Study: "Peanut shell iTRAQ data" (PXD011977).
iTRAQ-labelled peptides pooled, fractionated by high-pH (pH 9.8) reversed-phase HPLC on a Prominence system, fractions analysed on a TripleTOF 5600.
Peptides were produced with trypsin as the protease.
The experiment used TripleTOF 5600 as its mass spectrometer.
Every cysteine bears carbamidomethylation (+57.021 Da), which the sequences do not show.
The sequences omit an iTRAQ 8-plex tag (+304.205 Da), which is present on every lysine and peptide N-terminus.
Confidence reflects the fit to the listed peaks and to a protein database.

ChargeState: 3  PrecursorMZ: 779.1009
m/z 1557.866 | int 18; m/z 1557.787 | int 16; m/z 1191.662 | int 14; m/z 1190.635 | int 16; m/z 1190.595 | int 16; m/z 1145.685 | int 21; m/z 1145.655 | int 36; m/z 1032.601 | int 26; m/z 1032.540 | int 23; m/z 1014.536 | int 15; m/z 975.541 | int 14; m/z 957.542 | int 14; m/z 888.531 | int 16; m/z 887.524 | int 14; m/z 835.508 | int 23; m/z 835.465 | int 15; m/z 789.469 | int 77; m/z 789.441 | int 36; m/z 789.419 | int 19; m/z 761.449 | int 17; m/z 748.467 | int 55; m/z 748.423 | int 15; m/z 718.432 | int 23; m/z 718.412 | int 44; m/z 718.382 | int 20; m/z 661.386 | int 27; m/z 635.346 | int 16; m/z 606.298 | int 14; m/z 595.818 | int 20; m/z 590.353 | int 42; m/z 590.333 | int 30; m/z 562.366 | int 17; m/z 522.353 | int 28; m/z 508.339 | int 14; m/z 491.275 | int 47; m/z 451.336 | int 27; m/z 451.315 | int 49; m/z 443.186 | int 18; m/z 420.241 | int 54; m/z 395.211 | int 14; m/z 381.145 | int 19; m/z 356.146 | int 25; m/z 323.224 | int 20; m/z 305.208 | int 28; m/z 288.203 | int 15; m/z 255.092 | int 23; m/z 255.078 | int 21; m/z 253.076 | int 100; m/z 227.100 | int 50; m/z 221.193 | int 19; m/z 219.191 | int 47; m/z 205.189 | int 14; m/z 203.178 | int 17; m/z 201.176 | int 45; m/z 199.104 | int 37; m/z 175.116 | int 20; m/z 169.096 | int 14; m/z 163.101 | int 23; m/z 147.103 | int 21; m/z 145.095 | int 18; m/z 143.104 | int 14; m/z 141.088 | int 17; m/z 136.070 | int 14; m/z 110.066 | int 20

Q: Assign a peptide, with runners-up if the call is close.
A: DAVAGAVSGLPEESPEAK [near certain]

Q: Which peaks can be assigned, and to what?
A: int PEE at 356.146; b1 at 420.241; y1 at 451.315; b2 at 491.275; y2 at 522.353; b3 at 590.353; y8²⁺ at 595.818; b4 at 661.386; b5 at 718.412; a6 at 761.449; b6 at 789.441; b8-H2O at 957.542; b8 at 975.541; b9-H2O at 1014.536; b10 at 1145.655; y8 at 1190.635

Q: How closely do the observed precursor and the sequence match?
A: The error is +12.0 ppm, given a calculated m/z of 779.0916.